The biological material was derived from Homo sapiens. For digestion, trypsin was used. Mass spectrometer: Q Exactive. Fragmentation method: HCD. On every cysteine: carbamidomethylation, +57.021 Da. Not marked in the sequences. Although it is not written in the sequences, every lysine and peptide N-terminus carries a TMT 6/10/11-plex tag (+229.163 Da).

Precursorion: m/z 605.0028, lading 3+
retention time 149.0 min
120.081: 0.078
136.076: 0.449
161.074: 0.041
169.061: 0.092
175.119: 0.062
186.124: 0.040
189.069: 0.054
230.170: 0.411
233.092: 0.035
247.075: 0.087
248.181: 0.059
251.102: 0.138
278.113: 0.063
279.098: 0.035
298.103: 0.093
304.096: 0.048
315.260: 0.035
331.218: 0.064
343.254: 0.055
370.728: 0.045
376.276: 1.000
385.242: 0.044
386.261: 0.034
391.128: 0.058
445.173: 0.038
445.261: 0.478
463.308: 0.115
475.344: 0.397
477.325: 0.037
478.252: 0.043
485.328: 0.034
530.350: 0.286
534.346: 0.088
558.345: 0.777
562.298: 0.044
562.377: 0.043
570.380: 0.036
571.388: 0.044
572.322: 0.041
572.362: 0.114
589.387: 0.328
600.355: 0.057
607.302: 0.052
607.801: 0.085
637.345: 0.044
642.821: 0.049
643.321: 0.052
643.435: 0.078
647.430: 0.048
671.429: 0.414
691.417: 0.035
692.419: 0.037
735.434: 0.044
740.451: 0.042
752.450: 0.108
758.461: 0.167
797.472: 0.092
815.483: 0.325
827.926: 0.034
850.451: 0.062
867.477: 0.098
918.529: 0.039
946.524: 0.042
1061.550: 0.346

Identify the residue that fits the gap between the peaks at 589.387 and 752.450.
The residue matching the gap of 163.063 is tyrosine (Y), residue mass 163.063.

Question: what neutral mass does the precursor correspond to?
1811.987 Da, the result of (m/z minus 1.00728) times 3.

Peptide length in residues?
The peptide has 12 residues.

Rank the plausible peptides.
* TNLLSGMDYNVK 0.99

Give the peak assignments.
136.076  Y immonium
161.074  internal GM-CO
189.069  internal GM
230.170  intact tag
247.075  internal MD
251.102  internal DY-CO
278.113  internal YN
279.098  internal DY
304.096  internal GMD
331.218  b(1)
376.276  y(1)
391.128  internal SGMD
445.261  b(2)
475.344  y(2)
530.350  a(3)
558.345  b(3)
572.362  y(3)-NH3
589.387  y(3)
643.435  a(4)
671.429  b(4)
740.451  b(5)-H2O
752.450  y(4)
758.461  b(5)
797.472  b(6)-H2O
815.483  b(6)
850.451  y(5)-NH3
867.477  y(5)
918.529  a(7)
946.524  b(7)
1061.550  b(8)

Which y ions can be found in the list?
y1, y2, y3, y4 and y5.